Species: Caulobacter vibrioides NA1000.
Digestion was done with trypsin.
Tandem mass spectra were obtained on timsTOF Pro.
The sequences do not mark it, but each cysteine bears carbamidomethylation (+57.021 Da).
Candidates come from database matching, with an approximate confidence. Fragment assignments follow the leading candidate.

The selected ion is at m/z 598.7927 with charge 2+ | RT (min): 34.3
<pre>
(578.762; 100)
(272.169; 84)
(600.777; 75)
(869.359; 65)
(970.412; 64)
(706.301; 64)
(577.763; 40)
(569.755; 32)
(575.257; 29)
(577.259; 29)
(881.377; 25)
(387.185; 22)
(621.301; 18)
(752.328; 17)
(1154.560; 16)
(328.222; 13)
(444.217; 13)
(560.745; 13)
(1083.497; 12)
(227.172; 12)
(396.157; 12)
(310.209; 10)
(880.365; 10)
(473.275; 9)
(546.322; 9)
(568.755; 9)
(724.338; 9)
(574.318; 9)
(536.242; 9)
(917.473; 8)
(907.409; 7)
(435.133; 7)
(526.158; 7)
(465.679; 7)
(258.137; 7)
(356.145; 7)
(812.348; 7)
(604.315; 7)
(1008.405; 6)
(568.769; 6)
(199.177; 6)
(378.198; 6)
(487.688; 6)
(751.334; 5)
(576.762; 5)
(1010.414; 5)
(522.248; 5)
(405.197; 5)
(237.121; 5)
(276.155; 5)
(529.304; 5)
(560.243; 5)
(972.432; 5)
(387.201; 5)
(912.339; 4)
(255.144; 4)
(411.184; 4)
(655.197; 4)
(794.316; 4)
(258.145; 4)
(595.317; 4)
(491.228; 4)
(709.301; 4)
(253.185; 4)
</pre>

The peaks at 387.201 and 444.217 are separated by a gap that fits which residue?
gap=57.016; residue=glycine (G); residue mass=57.021

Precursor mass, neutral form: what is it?
A neutral mass of 1195.571 Da follows from (m/z − 1.00728) × 2.

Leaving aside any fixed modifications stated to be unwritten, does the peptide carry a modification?
No, none to report.

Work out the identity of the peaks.
272.169 is y2; 387.201 is y3; 444.217 is y4; 575.257 is y5; 706.301 is y6; 869.359 is y7; 970.412 is y8; 1083.497 is y9; 227.172 is b2; 328.222 is b3; 255.144 is y2-NH3; 310.209 is b3-H2O; 473.275 is b4-H2O; 604.315 is b5-H2O; 907.409 is b8-H2O; 199.177 is a2; 378.198 is internal LTY; 396.157 is internal TYM; 435.133 is internal MMGD

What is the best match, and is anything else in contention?
1. LLTYMMGDPR | 99%

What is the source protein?
Phosphate-specific transport system accessory protein PhoU homolog (phoU, B8GYG5), residues 171 to 180.